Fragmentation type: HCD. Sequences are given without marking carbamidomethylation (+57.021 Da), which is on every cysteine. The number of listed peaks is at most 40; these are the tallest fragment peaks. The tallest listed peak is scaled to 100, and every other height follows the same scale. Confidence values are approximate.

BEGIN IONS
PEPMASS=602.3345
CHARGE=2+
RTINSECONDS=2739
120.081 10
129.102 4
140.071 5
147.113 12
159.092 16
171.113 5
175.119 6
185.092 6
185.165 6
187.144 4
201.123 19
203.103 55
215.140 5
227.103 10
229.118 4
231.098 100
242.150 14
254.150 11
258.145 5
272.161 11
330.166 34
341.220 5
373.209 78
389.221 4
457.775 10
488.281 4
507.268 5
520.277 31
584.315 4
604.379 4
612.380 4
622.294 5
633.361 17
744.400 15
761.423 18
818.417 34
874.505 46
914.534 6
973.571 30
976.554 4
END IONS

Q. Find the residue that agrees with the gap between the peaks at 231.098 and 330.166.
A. The match is valine (V): gap 99.068, residue mass 99.068.

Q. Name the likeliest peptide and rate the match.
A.
1. TEVIQLFPEK | 99%

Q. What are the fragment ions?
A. imm. F at 120.081, y1-H2O at 129.102, y1 at 147.113, EV-CO internal at 201.123, a2 at 203.103, PE internal at 227.103, EV internal at 229.118, b2 at 231.098, IQ internal at 242.150, y2-H2O at 258.145, b3 at 330.166, VIQ internal at 341.220, y3 at 373.209, QLF internal at 389.221, y4 at 520.277, y5 at 633.361, y6-NH3 at 744.400, y6 at 761.423, y7 at 874.505, y8 at 973.571

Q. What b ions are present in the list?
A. b2 and b3.

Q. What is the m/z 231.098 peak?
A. Ion: b2. m/z: 231.098. Corresponds to the first 2 residues (TE), charge 1+.